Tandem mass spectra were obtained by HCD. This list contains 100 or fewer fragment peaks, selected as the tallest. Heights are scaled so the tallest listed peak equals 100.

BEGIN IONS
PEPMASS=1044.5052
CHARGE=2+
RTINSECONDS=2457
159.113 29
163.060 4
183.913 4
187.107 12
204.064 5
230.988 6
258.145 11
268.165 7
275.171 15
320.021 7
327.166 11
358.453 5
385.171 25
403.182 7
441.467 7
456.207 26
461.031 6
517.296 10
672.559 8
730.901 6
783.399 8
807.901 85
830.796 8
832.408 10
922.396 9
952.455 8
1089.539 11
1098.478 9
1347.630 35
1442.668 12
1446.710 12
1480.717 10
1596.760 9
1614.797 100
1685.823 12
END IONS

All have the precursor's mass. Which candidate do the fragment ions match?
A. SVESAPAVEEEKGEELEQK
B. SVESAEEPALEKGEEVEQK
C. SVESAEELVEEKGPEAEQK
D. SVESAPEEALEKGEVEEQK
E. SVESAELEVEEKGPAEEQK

The answer is A.

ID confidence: near certain
Annotation:
m/z 275.171: y2
m/z 517.296: y4
m/z 832.408: y7
m/z 1089.539: y9
m/z 1347.630: y11
m/z 1446.710: y12
m/z 1614.797: y14
m/z 807.901: y14++
m/z 1685.823: y15
m/z 187.107: b2
m/z 403.182: b4
m/z 1442.668: b14
m/z 258.145: y2-NH3
m/z 1596.760: y14-H2O
m/z 385.171: b4-H2O
m/z 456.207: b5-H2O
m/z 159.113: a2
m/z 268.165: int PAV
m/z 327.166: int SAPA